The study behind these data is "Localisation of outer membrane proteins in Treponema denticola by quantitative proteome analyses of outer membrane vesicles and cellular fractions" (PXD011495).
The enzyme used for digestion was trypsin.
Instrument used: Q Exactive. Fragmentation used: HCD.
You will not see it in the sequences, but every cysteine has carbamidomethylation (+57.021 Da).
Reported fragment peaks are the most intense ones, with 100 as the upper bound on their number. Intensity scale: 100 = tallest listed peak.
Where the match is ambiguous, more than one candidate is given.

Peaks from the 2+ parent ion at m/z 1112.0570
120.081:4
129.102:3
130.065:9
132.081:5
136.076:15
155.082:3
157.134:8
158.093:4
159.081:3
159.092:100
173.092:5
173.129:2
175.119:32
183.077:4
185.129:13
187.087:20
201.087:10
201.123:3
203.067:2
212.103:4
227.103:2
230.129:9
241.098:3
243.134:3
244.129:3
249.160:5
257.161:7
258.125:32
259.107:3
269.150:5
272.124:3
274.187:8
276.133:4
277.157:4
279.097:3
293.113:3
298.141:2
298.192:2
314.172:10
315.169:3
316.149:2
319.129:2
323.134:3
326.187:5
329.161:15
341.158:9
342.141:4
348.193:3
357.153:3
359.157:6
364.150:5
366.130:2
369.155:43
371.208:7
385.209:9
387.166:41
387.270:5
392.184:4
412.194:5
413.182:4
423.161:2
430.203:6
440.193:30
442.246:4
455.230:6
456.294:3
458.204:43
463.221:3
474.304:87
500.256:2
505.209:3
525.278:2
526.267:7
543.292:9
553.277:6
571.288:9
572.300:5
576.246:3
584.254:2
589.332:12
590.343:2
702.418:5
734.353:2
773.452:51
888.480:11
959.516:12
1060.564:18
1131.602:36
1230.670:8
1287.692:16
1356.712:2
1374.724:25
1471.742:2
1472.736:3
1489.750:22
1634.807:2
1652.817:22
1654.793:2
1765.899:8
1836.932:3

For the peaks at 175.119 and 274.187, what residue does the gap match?
Measured gap 99.068 versus residue mass 99.068: a match to valine (V).

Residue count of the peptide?
21 residues.

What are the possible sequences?
EAWALYDSGVATADAIDSIVR (secure, 99%)

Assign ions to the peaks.
175.119 y1 | 274.187 y2 | 387.270 y3 | 474.304 y4 | 589.332 y5 | 702.418 y6 | 773.452 y7 | 888.480 y8 | 959.516 y9 | 1060.564 y10 | 1131.602 y11 | 1230.670 y12 | 1287.692 y13 | 1374.724 y14 | 1489.750 y15 | 1652.817 y16 | 1765.899 y17 | 1836.932 y18 | 201.087 b2 | 387.166 b3 | 458.204 b4 | 571.288 b5 | 734.353 b6 | 158.093 y1-NH3 | 257.161 y2-NH3 | 456.294 y4-H2O | 572.300 y5-NH3 | 1356.712 y14-H2O | 1471.742 y15-H2O | 1472.736 y15-NH3 | 1634.807 y16-H2O | 183.077 b2-H2O | 369.155 b3-H2O | 440.193 b4-H2O | 553.277 b5-H2O | 173.092 a2 | 543.292 a5 | 157.134 int. AL-CO | 173.129 int. SI-CO | 185.129 int. AL | 201.123 int. SI | 203.067 int. DS | 230.129 int. AW-CO | 244.129 int. SGV | 249.160 int. LY-CO | 258.125 int. AW | 277.157 int. LY | 279.097 int. YD | 298.141 int. IDS-H2O | 315.169 int. SGVA | 316.149 int. IDS | 329.161 int. AWA | 348.193 int. ALY | 359.157 int. DSGV | 366.130 int. YDS | 371.208 int. WAL | 392.184 int. LYD | 442.246 int. AWAL | 463.221 int. ALYD | 136.076 immonium Y | 159.092 immonium W

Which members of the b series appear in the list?
b2, b3, b4, b5 and b6.

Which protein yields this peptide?
L-gulonate 3-dehydrogenase (TDE_0610, Q73Q34), residues 203 to 223.

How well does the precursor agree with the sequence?
Theoretical m/z = 1112.0500, thus error = +6.3 ppm.

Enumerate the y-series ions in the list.
y1, y2, y3, y4, y5, y6, y7, y8, y9, y10, y11, y12, y13, y14, y15, y16, y17 and y18.